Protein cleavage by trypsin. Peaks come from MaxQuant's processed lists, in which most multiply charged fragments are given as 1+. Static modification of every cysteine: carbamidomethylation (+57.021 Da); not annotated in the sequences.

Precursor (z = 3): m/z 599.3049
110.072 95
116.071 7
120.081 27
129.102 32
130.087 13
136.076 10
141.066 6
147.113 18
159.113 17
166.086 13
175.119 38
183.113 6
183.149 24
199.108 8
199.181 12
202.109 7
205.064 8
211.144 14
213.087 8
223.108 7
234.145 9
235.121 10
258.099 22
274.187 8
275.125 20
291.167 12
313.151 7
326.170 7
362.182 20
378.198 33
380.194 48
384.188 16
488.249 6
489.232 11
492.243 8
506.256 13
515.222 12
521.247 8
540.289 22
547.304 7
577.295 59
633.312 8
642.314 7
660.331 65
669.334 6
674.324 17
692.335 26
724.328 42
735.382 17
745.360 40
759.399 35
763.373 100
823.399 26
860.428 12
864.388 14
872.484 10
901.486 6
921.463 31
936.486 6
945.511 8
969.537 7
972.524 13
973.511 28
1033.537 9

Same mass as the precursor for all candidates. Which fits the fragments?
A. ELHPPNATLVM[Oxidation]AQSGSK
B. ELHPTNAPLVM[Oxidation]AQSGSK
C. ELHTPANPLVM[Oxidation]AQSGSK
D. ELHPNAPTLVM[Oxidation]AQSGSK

B: ELHPTNAPLVM[Oxidation]AQSGSK. Matched b and y ions: 13 for A, 16 for B, 14 for C and 13 for D.

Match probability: 99%
Peaks accounted for:
ion	m/z
y1	147.11
y2	234.15
y3	291.17
y4	378.20
y5	506.26
y6	577.30
y7	724.33
y8	823.40
y9	936.49
y10	1033.54
y13²⁺	660.33
b3	380.19
b6	692.34
b7	763.37
b8	860.43
b9	973.51
y1-H2O	129.10
y1-NH3	130.09
y5-H2O	488.25
y5-NH3	489.23
y8-CH4SO	759.40
y9-CH4SO	872.48
y10-CH4SO	969.54
b3-H2O	362.18
b6-H2O	674.32
b7-H2O	745.36
a7	735.38
a9	945.51
internal-PL-CO	183.15
internal-PT	199.11
internal-PL	211.14
internal-HP	235.12
internal-PTN	313.15
internal-PTNA	384.19
H immonium	110.07